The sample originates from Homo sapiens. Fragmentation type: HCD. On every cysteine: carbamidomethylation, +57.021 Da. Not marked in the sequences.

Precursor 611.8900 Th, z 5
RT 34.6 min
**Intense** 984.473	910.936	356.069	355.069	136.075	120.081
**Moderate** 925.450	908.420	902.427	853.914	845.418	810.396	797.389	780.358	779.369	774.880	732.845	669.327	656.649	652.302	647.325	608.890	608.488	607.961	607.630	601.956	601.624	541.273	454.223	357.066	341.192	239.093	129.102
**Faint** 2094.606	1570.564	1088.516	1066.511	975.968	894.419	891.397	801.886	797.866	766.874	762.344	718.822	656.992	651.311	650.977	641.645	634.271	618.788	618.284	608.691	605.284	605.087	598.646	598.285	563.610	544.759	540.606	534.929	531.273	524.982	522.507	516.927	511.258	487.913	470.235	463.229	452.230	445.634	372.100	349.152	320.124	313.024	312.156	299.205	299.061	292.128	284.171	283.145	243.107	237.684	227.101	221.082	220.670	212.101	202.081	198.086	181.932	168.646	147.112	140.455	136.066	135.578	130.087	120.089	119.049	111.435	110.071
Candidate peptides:
1. KAVETKDERFEQSASNFYQQQAEGHK - 90%
Theoretical neutral mass: 3054.4431 Da
Precursor error: -9.6 ppm
Order not fixed by the main ion series: K1-V3, E4-Q12
Annotated peaks: immonium H at 110.071; immonium F at 120.081; y1-H2O at 129.102; y1-NH3 at 130.087; immonium Y at 136.075; y1 at 147.112; internal-SN at 202.081; y2 at 284.171; internal-YQ at 292.128; b3 at 299.205; y3 at 341.192; internal-SNF at 349.152; y4-H2O at 452.230; y8-H2O++ at 454.223; y8++ at 463.229; y4 at 470.235; b12+++ at 487.913; b13+++ at 516.927; b14+++ at 540.606; y5 at 541.273; y9++ at 544.759; b16+++ at 607.630; b16+++ isotope at 607.961; precursor-NH3^5 at 608.488; precursor-NH3^5 isotope at 608.691; precursor-NH3^5 2nd isotope at 608.890; y10++ at 618.284; y10++ isotope at 618.788; y6-H2O at 651.311; y6-NH3 at 652.302; b17+++ at 656.649; y6 at 669.327; y12++ at 718.822; b13++ at 774.880; y7-H2O at 779.369; y7-NH3 at 780.358; y7 at 797.389; y14++ at 797.866; b14-NH3++ at 801.886; b14++ at 810.396; b15-NH3++ at 845.418; b15++ at 853.914; b16-NH3++ at 902.427; y8-NH3 at 908.420; b16++ at 910.936; y8 at 925.450; b17-NH3++ at 975.968; b17++ at 984.473; y9 at 1088.516